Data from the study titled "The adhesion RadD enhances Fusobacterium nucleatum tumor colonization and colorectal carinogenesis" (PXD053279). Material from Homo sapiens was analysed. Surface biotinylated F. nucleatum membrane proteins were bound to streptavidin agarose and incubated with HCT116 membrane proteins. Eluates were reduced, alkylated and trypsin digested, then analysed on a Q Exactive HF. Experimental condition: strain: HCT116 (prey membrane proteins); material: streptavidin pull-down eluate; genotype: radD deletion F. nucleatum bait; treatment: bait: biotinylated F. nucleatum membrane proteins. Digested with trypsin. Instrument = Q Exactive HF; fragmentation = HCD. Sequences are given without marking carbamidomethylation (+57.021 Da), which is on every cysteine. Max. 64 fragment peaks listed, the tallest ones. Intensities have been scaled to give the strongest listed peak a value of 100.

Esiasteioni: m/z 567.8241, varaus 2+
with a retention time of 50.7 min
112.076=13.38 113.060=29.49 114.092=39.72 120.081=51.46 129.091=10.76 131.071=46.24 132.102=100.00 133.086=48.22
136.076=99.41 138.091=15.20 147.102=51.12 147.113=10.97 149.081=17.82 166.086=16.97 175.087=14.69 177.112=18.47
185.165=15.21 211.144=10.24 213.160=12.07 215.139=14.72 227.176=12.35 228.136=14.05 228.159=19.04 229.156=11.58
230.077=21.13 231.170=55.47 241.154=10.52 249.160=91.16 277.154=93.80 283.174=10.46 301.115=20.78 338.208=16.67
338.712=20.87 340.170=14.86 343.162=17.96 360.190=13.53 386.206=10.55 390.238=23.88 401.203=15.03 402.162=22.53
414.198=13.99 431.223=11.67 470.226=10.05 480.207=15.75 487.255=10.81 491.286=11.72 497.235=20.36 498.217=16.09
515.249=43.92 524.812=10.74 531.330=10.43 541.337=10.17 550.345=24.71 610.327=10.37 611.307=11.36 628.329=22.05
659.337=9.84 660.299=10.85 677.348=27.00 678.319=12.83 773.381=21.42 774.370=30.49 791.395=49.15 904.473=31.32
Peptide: IYLTADNLVL
Est. probability: 99%
Modifications: none | Chemical formula: C53H87N11O16 | Error: +0.4 ppm | Matched intensity: 52% | Bond coverage: 7 of 9 | Source protein: Prohibitin-2 (PHB2, Q99623) | Neutral mass: 1133.634 Da | Peptide ends: one end was not made by the enzyme
Labelled peaks:
114.09 y1-H2O
132.10 y1
136.08 immonium Y
213.16 y2-H2O
215.14 LT internal
228.14 NL internal
230.08 DN internal
231.17 y2
249.16 a2
277.15 b2
301.12 ADN internal
343.16 DNL internal
390.24 b3
401.20 LTAD internal
402.16 TADN internal
414.20 ADNL internal
491.29 b4
659.34 b6-H2O
677.35 b6
773.38 b7-H2O
774.37 b7-NH3
791.40 b7
904.47 b8